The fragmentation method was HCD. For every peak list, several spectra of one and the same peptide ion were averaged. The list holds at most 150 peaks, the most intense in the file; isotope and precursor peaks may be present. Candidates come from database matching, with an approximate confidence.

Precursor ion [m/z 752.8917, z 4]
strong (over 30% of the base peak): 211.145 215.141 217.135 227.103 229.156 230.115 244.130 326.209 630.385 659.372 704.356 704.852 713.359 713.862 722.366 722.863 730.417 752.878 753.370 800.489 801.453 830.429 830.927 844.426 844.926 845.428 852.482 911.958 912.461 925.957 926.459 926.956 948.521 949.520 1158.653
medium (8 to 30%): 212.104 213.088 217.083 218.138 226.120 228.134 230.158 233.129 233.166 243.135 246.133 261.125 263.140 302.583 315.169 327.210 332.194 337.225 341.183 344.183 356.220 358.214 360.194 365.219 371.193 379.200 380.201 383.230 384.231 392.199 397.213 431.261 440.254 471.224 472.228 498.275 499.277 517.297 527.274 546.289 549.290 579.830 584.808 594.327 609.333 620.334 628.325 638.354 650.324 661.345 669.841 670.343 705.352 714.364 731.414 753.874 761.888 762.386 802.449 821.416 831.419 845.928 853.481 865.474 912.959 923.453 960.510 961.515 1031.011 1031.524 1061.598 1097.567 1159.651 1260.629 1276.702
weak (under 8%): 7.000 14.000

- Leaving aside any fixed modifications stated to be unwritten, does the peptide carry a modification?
  No modifications to list.

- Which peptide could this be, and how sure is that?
  * RLNNAFMLHASTSPFYPLFAALDVNAK - high

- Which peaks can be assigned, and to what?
  332.194 y3; 431.261 y4; 546.289 y5; 659.372 y6; 730.417 y7; 801.453 y8; 948.521 y9; 1061.598 y10; 1158.653 y11; 579.830 y11 2+; 713.862 y26 4+; 498.275 b4; 960.510 b8; 1097.567 b9; 549.290 b9 2+; 584.808 b10 2+; 628.325 b11 2+; 722.366 b13 2+; 844.426 b15 2+; 925.957 b16 2+; 1031.011 b18 2+; 315.169 y3-NH3; 669.841 b12-H2O 2+; 761.888 b14-H2O 2+; 211.145 PL internal; 228.134 LN internal; 233.129 YP-CO internal; 261.125 YP internal; 358.214 PLF internal; 371.193 AALD internal; 392.199 FML internal; 670.343 b12-H2O 2+ 13C; 722.863 b13 2+ 13C; 731.414 y7 13C; 762.386 b14-H2O 2+ 13C; 802.449 y8 13C; 844.926 b15 2+ 13C; 845.428 b15 2+ 13C2; 845.928 b15 2+ 13C3; 926.459 b16 2+ 13C; 926.956 b16 2+ 13C2; 949.520 y9 13C; 961.515 b8 13C; 1031.524 b18 2+ 13C; 1159.651 y11 13C